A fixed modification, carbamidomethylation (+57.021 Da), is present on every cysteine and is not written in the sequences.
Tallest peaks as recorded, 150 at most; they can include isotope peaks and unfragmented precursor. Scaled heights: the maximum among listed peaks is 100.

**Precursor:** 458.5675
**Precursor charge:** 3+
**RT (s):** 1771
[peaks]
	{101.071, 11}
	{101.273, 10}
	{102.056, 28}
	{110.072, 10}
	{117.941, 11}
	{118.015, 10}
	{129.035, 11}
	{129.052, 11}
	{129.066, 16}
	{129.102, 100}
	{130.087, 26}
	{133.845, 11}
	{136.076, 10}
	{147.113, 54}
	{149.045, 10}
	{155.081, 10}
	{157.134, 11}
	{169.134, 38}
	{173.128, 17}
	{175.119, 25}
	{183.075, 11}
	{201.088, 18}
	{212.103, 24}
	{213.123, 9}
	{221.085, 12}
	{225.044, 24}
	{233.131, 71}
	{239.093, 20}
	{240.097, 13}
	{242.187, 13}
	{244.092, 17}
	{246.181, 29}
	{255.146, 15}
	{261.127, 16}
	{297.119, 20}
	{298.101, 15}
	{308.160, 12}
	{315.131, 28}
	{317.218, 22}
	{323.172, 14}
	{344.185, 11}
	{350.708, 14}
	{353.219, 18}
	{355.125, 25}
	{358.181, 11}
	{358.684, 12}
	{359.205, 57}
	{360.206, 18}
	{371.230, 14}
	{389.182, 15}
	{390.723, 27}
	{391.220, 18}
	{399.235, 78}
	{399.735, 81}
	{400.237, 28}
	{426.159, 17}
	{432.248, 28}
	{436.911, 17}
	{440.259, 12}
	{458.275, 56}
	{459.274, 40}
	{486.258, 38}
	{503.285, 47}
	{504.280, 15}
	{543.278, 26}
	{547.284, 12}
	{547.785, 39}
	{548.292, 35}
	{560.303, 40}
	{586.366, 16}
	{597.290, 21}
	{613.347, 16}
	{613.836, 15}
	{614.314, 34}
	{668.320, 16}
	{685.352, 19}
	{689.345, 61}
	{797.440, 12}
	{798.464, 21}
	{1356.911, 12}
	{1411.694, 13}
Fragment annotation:
mz,ion
147.113,y1+
246.181,y2+
317.218,y3+
432.248,y4+
560.303,y5+
689.345,y6+
242.187,b2+
371.230,b3+
486.258,b4+
614.314,b5+
685.352,b6+
129.102,y1-H2O+
130.087,y1-NH3+
543.278,y5-NH3+
353.219,b3-H2O+
597.290,b5-NH3+
668.320,b6-NH3+
315.131,int. DQA
101.071,Imm-Q
102.056,Imm-E
Suggested sequence: KLEDQAEQDAVK 99%
Modifications: none
Theoretical neutral mass: 1372.6834 Da
Error: -2.0 ppm
Share of listed intensity explained: 32%
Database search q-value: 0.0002
From protein: Centrosomal protein of 290 kDa (Cep290, Q6A078)
Protein positions: 840-851
Taxon: Mus musculus

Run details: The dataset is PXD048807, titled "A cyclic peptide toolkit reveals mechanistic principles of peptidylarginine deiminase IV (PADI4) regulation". The sample is from Mus musculus. The sample was digested using trypsin. MS/MS on Q Exactive, fragmentation by HCD.